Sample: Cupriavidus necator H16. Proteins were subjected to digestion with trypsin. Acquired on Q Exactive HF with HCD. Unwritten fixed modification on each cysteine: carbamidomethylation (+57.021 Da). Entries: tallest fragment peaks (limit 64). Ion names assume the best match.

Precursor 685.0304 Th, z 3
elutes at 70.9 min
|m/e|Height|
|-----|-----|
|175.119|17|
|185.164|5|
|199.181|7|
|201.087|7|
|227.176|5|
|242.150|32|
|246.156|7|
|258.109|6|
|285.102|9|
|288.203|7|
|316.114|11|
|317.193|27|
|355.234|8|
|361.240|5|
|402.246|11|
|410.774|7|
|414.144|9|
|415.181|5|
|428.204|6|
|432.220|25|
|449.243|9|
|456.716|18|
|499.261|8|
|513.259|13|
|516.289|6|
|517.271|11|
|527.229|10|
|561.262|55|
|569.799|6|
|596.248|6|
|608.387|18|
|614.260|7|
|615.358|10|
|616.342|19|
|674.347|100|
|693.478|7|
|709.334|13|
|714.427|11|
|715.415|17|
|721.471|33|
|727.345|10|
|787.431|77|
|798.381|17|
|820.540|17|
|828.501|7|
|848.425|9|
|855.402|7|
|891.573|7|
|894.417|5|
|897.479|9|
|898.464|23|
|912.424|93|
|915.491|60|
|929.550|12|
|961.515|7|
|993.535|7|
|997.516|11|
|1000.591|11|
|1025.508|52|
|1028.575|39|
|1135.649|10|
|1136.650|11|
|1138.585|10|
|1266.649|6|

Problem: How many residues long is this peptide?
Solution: 19 amino acid residues.

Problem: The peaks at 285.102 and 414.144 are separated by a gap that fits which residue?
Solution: The residue mass of glutamate (E) is 129.043, which matches the gap of 129.042.

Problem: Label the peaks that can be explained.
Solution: 175.119 is y1 +R | 246.156 is y2 +A | 317.193 is y3 +A | 432.220 is y4 +D | 561.262 is y5 +E | 674.347 is y6 +L | 787.431 is y7 +L | 915.491 is y8 +Q | 1028.575 is y9 +L | 285.102 is b2 +M[Oxidation]H | 414.144 is b3 +E | 527.229 is b4 +L | 614.260 is b5 +S | 727.345 is b6 +L | 798.381 is b7 +A | 855.402 is b8 +G | 428.204 is b8^2 | 912.424 is b9 +G | 456.716 is b9^2 | 1025.508 is b10 +I | 513.259 is b10^2 | 1138.585 is b11 +L | 569.799 is b11^2 | 1266.649 is b12 +Q | 897.479 is y8-18 | 898.464 is y8-17 | 449.243 is y8-18^2 | 596.248 is b5-18 | 709.334 is b6-18 | 848.425 is b9-64 | 894.417 is b9-18 | 961.515 is b10-64 | 997.516 is a10 | 199.181 is int IL-28 | 227.176 is int IL | 242.150 is int LQ | 258.109 is int DAA | 316.114 is int EDA | 355.234 is int ILQ

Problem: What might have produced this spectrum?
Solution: M[Oxidation]HELSLAGGILQLLEDAAR
Confidence in the match: 99%
Likely also present: AGRPLLIVAEDVEGEALATLVVNNIR [z=4] - 288.203 is y2 | 402.246 is y3 | 516.289 is y4 | 608.387 is b6 | 615.358 is y5 | 714.427 is y6 | 721.471 is b7 | 820.540 is b8 | 891.573 is b9 | 1135.649 is b11